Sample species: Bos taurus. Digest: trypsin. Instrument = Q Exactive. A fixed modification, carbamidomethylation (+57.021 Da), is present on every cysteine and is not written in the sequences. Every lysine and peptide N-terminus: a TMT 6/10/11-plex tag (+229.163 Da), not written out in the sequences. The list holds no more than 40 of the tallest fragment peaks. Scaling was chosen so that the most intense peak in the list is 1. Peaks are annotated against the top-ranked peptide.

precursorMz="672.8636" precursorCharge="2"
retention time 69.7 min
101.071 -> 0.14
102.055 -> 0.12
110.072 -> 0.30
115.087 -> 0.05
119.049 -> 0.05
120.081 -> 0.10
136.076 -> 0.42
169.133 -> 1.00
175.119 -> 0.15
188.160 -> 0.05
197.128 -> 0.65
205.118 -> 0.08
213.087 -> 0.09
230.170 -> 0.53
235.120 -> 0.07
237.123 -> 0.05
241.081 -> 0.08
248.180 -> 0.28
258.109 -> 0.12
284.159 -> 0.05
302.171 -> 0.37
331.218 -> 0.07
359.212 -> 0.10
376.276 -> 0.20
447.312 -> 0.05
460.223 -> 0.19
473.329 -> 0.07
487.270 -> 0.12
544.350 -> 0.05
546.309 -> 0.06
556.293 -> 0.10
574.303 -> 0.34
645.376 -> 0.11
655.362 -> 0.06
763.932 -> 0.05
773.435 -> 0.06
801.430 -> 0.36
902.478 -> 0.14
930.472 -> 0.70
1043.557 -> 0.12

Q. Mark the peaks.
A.
ion	m/z
y2	205.12
y3	302.17
b1	359.21
b2	487.27
b3	574.30
b5	801.43
b6	930.47
b7	1043.56
y3-H2O	284.16
b3-H2O	556.29
b4-H2O	655.36
a1	331.22
a3	546.31
a5	773.44
a6	902.48
immonium Q	101.07
immonium E	102.06
whole tag	230.17

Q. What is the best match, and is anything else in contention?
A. EQSVQEIPVS
Match probability: 99%